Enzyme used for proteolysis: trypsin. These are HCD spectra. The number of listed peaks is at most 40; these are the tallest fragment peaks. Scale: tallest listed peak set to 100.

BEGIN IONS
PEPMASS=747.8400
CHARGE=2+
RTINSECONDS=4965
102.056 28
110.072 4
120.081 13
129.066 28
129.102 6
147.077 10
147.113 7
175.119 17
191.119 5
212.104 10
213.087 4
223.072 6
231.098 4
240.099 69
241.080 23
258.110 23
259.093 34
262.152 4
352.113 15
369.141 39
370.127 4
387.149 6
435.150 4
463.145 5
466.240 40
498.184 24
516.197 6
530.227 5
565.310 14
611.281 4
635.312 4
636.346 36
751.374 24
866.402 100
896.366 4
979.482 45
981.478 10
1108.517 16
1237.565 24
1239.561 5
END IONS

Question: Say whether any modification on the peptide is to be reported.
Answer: Yes, it is modified: deamidation on N6.

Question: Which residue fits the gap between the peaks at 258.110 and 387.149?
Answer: A residue mass of 129.043, that of glutamate (E), matches the observed gap of 129.039.

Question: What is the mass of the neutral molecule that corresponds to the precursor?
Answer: It is 1493.665 Da, since (m/z − 1.00728) × 2 gives that value.

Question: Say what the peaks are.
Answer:
mz,ion
175.119,y1 +R
262.152,y2 +S
466.240,y4 +GF
565.310,y5 +V
636.346,y6 +A
751.374,y7 +D
866.402,y8 +N(+0.98)
979.482,y9 +L
1108.517,y10 +E
1237.565,y11 +E
258.110,b2 +EQ
387.149,b3 +E
516.197,b4 +E
240.099,b2-H2O
241.080,b2-NH3
369.141,b3-H2O
370.127,b3-NH3
498.184,b4-H2O
102.056,a1
231.098,int. EE-CO
259.093,int. EE
120.081,imm(F)

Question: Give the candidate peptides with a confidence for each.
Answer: EQEELN(+0.98)DAVGFSR
Conf.: very high, 99%
Competing matches: n/a

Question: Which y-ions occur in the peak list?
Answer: y1, y2, y4, y5, y6, y7, y8, y9, y10 and y11.

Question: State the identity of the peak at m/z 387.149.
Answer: mz=387.149; ion=b3; description=the first 3 residues (EQE), charge 1+

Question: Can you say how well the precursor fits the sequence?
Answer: Error +1.4 ppm vs. calculated m/z 747.8390.

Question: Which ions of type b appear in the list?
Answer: b2, b3 and b4.